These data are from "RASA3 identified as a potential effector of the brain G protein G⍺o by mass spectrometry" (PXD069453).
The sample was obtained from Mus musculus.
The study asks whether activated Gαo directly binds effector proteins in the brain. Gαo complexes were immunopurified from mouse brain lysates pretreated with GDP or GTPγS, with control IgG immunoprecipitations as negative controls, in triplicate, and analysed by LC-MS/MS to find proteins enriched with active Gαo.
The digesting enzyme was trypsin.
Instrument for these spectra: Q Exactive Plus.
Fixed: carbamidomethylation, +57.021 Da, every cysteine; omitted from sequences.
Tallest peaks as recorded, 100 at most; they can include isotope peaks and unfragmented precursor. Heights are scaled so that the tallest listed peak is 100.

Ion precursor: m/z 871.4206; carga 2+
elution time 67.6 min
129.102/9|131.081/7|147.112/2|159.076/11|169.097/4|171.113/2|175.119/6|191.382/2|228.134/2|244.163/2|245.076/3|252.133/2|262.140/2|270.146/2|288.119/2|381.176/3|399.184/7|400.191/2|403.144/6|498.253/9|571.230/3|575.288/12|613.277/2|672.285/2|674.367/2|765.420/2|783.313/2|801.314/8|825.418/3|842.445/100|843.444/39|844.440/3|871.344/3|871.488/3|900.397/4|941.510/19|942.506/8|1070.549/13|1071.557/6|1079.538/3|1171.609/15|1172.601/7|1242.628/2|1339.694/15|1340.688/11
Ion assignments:
175.119  y1+ +R
575.288  y5+
674.367  y6+ +V
842.445  y8+ +PA
941.510  y9+ +V
1070.549  y10+ +E
1171.609  y11+ +T
1242.628  y12+ +A
1339.694  y13+ +P
159.076  b2+ +SA
288.119  b3+ +E
403.144  b4+ +D
571.230  b6+ +PA
672.285  b7+ +T
801.314  b8+ +E
900.397  b9+ +V
825.418  y8-NH3+
783.313  b8-H2O+
131.081  a2+
169.097  int. PA
171.113  int. AV
245.076  int. ED
252.133  int. PAT-H2O
270.146  int. PAT
399.184  int. PATE
498.253  int. PATEV
400.191  int. PATE M+1
843.444  y8+ M+1
844.440  y8+ M+2
942.506  y9+ M+1
1071.557  y10+ M+1
1340.688  y13+ M+1
Top hit: SAEDPATEVPAVSQNAR
Estimated probability: 0.99
Modifications: none
Error: -0.7 ppm
Matched intensity: 89%
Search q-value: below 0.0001
Protein: Adenomatous polyposis coli protein (Apc, Q61315)
Protein positions: 1313-1329
Species: Mus musculus
Observed mass: 1740.827 Da
Residues whose order the peaks leave open: S1-A2, P10-A11, S13-A16